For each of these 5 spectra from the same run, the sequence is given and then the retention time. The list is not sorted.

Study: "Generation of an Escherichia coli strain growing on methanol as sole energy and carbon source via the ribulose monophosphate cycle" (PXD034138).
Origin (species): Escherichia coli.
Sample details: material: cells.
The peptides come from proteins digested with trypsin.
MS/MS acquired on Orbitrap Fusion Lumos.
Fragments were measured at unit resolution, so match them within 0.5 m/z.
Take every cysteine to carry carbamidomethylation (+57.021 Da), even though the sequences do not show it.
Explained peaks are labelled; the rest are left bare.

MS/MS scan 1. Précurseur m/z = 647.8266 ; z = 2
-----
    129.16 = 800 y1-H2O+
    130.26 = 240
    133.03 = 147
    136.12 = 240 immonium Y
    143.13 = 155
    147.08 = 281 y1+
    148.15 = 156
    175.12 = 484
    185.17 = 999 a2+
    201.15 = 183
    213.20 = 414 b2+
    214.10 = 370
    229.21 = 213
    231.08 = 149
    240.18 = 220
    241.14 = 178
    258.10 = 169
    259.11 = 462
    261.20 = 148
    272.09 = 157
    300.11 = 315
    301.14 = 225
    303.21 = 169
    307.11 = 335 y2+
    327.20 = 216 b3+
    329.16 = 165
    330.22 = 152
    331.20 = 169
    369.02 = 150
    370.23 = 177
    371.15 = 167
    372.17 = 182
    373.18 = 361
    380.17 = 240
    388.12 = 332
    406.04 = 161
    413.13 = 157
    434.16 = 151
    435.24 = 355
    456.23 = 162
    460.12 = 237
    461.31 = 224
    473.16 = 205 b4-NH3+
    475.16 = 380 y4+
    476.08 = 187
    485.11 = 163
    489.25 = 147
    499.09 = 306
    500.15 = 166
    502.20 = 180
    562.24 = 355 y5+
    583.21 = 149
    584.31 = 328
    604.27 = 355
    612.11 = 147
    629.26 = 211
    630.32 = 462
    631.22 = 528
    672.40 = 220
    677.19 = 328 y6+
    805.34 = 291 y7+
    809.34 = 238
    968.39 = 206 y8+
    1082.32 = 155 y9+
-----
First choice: IVNYKDSPACK
Posterior probability: 99%
Close rivals: none
RT: 25.8 min

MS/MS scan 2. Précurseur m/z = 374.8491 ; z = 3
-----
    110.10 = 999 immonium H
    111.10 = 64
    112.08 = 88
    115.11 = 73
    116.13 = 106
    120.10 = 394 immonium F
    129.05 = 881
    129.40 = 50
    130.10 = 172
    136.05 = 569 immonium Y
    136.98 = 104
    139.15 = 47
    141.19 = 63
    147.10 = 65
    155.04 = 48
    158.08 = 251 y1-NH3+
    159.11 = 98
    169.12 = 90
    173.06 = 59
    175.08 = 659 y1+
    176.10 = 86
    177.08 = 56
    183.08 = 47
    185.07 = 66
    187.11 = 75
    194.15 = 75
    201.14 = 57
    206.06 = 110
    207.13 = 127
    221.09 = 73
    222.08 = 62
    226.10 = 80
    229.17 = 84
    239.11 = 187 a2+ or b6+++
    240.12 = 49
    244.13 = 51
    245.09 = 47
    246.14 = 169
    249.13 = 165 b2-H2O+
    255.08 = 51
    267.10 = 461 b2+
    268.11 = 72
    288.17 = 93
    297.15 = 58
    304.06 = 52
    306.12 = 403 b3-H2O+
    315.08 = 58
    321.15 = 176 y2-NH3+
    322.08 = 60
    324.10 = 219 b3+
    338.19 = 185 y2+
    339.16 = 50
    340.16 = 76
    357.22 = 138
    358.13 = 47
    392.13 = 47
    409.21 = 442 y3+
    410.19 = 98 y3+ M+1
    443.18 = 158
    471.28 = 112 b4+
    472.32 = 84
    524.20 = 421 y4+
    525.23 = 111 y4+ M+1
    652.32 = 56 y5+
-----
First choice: HEGFKDAYR
Posterior probability: 99%
Close rivals: none
RT: 21.0 min

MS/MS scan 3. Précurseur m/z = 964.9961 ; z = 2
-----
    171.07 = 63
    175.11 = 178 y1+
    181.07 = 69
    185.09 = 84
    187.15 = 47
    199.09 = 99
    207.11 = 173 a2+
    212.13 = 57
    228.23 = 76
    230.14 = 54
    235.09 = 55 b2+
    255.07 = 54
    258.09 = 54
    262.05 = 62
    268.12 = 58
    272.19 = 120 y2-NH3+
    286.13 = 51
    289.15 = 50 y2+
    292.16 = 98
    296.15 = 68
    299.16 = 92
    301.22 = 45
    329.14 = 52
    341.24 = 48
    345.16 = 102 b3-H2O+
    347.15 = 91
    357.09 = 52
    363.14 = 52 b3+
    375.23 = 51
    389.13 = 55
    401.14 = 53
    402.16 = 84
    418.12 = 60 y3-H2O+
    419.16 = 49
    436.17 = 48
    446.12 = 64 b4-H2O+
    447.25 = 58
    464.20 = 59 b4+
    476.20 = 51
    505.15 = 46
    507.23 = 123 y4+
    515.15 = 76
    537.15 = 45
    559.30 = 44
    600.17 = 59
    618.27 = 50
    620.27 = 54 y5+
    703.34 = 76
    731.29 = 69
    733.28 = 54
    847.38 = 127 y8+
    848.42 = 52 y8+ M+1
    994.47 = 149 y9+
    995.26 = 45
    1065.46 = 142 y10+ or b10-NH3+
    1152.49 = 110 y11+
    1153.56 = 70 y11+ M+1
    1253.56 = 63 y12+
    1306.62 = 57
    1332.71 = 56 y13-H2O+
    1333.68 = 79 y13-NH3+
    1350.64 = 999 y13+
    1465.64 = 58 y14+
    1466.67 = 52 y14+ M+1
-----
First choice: AYKTDPTSAFGGIIAFNR
Posterior probability: 99%
Close rivals: none
RT: 119.2 min

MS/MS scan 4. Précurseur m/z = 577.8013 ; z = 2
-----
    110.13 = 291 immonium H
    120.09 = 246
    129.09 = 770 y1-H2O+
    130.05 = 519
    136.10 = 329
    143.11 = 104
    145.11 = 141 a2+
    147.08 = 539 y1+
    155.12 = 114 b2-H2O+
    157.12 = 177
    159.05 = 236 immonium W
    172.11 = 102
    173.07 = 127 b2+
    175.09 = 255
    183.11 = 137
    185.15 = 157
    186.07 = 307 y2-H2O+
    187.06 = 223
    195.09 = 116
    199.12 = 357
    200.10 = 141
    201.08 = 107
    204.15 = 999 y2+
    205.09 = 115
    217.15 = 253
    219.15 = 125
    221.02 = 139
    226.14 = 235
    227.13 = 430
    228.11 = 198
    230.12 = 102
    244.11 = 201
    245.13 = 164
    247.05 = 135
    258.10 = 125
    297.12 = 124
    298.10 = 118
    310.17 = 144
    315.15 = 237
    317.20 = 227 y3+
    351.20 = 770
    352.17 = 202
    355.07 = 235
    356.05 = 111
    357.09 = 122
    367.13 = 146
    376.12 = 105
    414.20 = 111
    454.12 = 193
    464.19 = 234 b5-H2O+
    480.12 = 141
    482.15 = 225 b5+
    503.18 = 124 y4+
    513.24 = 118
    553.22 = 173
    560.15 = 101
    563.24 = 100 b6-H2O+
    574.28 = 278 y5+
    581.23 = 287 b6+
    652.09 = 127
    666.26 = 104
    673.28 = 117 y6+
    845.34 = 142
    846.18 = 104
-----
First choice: ATDGHVAWLGK
Posterior probability: 99%
Close rivals: none
RT: 56.0 min

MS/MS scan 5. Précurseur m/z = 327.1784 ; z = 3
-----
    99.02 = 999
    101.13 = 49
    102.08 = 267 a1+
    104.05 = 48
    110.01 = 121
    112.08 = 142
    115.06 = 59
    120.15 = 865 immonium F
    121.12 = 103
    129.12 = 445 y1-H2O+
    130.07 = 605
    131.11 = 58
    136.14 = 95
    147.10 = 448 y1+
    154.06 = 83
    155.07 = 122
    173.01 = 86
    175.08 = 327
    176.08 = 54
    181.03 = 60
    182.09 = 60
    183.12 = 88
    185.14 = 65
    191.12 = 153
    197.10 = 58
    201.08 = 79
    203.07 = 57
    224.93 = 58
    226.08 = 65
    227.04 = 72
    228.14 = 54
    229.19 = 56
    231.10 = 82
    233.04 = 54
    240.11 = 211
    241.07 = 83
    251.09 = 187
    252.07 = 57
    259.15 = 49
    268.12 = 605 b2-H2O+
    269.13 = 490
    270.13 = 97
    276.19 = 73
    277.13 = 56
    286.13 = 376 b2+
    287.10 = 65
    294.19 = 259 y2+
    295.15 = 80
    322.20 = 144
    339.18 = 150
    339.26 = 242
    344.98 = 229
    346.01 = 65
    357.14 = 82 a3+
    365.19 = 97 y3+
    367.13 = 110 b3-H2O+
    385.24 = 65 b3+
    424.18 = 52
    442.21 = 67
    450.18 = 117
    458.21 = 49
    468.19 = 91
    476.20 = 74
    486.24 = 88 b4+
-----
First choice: ERVTEAFK
Posterior probability: 99%
Close rivals: none
RT: 28.6 min